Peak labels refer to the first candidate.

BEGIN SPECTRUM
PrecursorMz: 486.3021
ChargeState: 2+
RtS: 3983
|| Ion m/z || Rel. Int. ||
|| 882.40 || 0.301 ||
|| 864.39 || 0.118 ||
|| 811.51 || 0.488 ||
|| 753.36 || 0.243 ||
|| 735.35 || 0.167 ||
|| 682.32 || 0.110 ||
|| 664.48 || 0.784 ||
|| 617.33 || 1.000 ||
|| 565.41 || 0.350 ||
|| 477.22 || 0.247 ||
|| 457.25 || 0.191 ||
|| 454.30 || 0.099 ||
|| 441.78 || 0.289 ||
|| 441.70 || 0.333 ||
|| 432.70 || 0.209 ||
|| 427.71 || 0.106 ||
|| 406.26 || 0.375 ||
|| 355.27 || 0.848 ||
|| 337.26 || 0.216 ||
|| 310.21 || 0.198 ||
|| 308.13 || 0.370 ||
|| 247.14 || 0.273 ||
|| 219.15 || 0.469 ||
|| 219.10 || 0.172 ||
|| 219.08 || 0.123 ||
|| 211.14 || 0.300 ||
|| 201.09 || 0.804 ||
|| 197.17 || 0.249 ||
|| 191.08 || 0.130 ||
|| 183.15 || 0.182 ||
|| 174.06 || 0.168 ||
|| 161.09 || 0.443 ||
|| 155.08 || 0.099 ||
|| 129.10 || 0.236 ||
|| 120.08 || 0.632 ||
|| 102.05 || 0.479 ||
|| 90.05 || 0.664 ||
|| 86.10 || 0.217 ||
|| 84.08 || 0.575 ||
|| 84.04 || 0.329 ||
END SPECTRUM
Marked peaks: Imm-K-NH3 (84.08), Imm-L/I (86.10), y1 (90.05), y2 (161.09), int. LP-CO (183.15), int. M(ox)A-CO (191.08), int. LP (211.14), int. M(ox)A (219.08), y3 (308.13), int. PLV (310.21), b3-H2O (337.26), b3 (355.27), b7++ (406.26), b8++ (441.78), prec-CH4SO++ (454.30), int. PLVM(ox) (457.25), b5 (565.41), y6 (617.33), b6 (664.48), b7 (811.51)
Sequences that fit:
1) KLLPLVM(ox)AA | 99%
PTMs: oxidation on M7; Formula: C45H82N10O11S; Calculated monoisotopic mass: 970.5885 Da; Precursor mass error: +1.2 ppm; Explained intensity: 58%; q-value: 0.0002; Protein match: Cell division control protein 45 homolog (CDC45, O75419); Location: 487-495; Observed mass: 970.590 Da

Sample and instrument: Sampled organism(s): Homo sapiens. Sample conditions: run type: fraction series; strain: SK-N-MC expressing HLA-A*02:01; material: cells; health: Ewing sarcoma; treatment: interferon gamma; dose: 100 IU/mL; time: 24 h; extract: HLA class I peptides (bb7.2 immunoprecipitation); fraction: 9. There was no protease digestion in this experiment. Spectra were recorded on Orbitrap Fusion using HCD fragmentation.